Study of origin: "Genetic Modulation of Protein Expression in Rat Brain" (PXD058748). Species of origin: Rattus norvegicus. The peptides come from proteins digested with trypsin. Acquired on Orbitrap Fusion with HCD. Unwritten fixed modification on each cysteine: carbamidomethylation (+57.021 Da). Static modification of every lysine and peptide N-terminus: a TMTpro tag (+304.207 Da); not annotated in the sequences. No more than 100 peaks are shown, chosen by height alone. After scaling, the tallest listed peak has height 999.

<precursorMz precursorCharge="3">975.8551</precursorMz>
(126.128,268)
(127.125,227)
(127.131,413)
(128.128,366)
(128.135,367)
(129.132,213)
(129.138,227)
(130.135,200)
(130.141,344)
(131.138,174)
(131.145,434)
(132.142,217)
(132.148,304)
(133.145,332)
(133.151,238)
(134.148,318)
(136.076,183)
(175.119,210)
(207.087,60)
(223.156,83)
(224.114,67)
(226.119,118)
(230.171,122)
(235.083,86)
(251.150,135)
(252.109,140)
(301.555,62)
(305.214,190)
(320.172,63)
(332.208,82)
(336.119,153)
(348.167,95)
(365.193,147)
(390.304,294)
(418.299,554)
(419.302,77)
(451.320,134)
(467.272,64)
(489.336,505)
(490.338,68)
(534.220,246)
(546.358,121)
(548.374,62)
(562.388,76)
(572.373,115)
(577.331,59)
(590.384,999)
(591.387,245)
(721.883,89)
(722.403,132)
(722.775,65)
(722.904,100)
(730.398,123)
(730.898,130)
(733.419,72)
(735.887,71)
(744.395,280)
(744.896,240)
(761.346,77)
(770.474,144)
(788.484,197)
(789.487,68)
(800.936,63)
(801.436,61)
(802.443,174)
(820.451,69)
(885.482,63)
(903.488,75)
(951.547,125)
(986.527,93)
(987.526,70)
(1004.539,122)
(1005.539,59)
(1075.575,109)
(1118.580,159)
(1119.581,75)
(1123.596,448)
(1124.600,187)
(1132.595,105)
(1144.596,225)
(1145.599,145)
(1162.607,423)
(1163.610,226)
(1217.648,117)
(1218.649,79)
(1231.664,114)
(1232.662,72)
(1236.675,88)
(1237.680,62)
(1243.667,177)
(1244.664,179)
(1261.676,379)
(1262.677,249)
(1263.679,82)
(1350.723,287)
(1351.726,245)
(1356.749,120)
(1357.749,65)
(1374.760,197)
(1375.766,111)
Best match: LATPTYGDLNHLVSATM(+15.99)SGVTTSLR [probable]
Modifications: oxidation on M17
Elemental formula: C120[13C]7H210N32[15N]2O42S
Mass error: +6.7 ppm
Bonds covered: 14 of 24
Observed mass: 2924.543 Da
Order not fixed by the main ion series: P4-T5, G7-D8, V13-M17, G19-V20, T21-L24
Peak labels: 590.384: b3, 418.299: b1, 489.336: b2, 1123.596: b8, 131.145: reporter, 1162.607: y12-CH4SO, 127.131: reporter, 1261.676: y13-CH4SO, 128.135: reporter, 128.128: reporter, 130.141: reporter, 133.145: reporter, 134.148: reporter, 132.148: reporter, 390.304: a1, 1350.723: b10, 744.395: b11 2+, 126.128: reporter, 1262.677: y13-CH4SO iso1, 534.220: int. PTYGD, 591.387: b3 iso1, 1351.726: b10 iso1, 744.896: b11 2+ iso1, 133.151: reporter, 127.125: reporter, 129.138: reporter, 1163.610: y12-CH4SO iso1, 132.142: reporter, 129.132: reporter, 175.119: y1, 130.135: reporter, 1374.760: y14-CH4SO, 788.484: b5, 305.214: intact tag, 1124.600: b8 iso1, 136.076: Y immonium, 802.443: y8-H2O, 131.138: reporter, 336.119: int. YGD, 365.193: int. LNH, 770.474: b5-H2O, 252.109: int. NH, 251.150: int. HL, 951.547: b6, 1004.539: y10-CH4SO, 572.373: b3-H2O, 1375.766: y14-CH4SO iso1, 1075.575: y11-CH4SO, 1236.675: b9, 223.156: int. HL-CO, 1263.679: y13-CH4SO iso2, 419.302: b1 iso1, 562.388: a3, 903.488: y9-CH4SO, 733.419: y7, 735.887: b11-NH3 2+, 820.451: y8, 789.487: b5 iso1, 490.338: b2 iso1, 224.114: int. NH-CO, 800.936: b12 2+, 885.482: b14-NH3 2+, 1237.680: b9 iso1, 801.436: b12 2+ iso1, 577.331: y5, 1005.539: y10-CH4SO iso1